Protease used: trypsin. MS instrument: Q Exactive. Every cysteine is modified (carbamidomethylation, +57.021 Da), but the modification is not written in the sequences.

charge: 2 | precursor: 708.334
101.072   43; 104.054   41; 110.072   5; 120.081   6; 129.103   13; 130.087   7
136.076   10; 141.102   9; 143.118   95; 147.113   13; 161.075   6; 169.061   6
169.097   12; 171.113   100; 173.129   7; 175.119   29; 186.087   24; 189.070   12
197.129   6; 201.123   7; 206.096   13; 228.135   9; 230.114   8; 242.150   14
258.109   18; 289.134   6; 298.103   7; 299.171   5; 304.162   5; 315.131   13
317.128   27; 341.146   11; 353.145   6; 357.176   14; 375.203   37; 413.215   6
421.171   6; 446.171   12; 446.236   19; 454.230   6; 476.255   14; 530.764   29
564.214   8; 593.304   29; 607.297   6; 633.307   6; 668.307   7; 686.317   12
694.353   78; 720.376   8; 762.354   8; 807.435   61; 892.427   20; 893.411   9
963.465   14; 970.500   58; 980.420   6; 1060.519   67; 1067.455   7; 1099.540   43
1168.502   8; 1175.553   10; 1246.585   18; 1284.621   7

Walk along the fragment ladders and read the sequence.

Precursor: m/z 708.334; charge: 2+; neutral mass: 1414.653 Da.

y ladder, read from the C-terminal end, beginning with water plus a proton (19.018):
y1 175.119: +156.101 = R
y2 304.162: +129.043 = E
y3 375.203: +71.041 = A
y4 446.236: +71.033 = A
y5 593.304: +147.068 = F
y6 694.353: +101.049 = T
y7 807.435: +113.082 = L/I
y8 970.500: +163.065 = Y
y9 1099.540: +129.040 = E
y11 1284.621: +185.081 = a gap that fits A + N, or G + Q (order open)
From the end of the y ladder to the whole peptide (MH+): 131.04 = M

b series from the N-terminal end, starting value H+ (1.007):
b2 189.070: +188.063 = a gap that fits G + M, or S + T (order open)
b3 317.128: +128.058 = Q
b4 446.171: +129.043 = E

Between the cleavages of b 189.070 and y 1284.621, by the precursor mass: 57.02 = G

We match the spectrum to MGQEYLTFAAER, calculated mass 1414.655 Da. These steps cannot tell L from I.

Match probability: 99%
Interpreted peaks:
y1: 175.119
y2: 304.162
y3: 375.203
y4: 446.236
y5: 593.304
y6: 694.353
y7: 807.435
y8: 970.500
y9: 1099.540
y11: 1284.621
b2: 189.070
b3: 317.128
b4: 446.171
a2: 161.075
a3: 289.134
internal-GQE: 315.131
internal-QEY: 421.171
imm(Q): 101.072
imm(M): 104.054
imm(F): 120.081
imm(Y): 136.076
Probable second peptide in the scan: AVADPAGDLMTPMK (2+, m/z 708.85): y1 147.113, b2 171.113, b3 242.150, b4 357.176, b5 454.230, y4 476.255, y5 607.297, y6 720.376, y8 892.427, y9 963.465, y10 1060.519, y12 1246.585